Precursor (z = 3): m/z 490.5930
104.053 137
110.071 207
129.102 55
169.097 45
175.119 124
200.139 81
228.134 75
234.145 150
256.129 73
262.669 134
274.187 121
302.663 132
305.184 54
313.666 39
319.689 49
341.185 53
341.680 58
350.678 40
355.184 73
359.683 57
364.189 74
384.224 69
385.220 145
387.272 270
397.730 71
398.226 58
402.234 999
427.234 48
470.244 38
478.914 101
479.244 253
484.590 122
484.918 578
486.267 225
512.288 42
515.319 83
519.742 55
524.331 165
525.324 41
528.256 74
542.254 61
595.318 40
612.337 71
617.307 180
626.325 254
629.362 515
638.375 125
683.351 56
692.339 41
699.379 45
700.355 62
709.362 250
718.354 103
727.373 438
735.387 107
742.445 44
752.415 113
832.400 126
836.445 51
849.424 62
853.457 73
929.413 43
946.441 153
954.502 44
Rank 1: RLDTMTNNHLVR [0.99]
Monoisotopic mass: 1468.7569 Da; Precursor mass error: +0.2 ppm; Matched intensity: 43%; Bond coverage: 9 of 11; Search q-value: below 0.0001; From protein: HNH Cas9-type domain-containing protein (Amuc_2010, B2UP49); Residues: 528-539; Protein's organism: Akkermansia muciniphila
Assignments:
  104.053 M immonium
  110.071 H immonium
  175.119 y(1)
  262.669 y(4)++
  274.187 y(2)
  319.689 y(5)++
  350.678 b(6)-H2O++
  359.683 b(6)++
  385.220 b(3)
  387.272 y(3)
  427.234 y(7)++
  484.590 precursor-H2O+++
  484.918 precursor-NH3+++
  486.267 b(4)
  524.331 y(4)
  542.254 b(9)++
  617.307 b(5)
  638.375 y(5)
  718.354 b(6)
  735.387 y(6)-NH3
  752.415 y(6)
  832.400 b(7)
  836.445 y(7)-NH3
  853.457 y(7)
  929.413 b(8)-NH3
  946.441 b(8)

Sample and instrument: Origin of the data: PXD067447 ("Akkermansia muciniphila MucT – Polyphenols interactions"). The sample material stems from Akkermansia muciniphila ATCC BAA-835. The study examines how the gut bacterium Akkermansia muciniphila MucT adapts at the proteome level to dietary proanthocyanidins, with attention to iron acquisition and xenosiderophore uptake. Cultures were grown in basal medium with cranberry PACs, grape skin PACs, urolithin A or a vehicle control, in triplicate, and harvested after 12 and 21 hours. Recorded for this sample: strain: MucT (ATCC BAA-835); material: cells; medium: basal medium; treatment: vehicle control; time: 21 h. The digesting enzyme was trypsin. Instrument: Orbitrap Exploris 480 (fragmentation by HCD).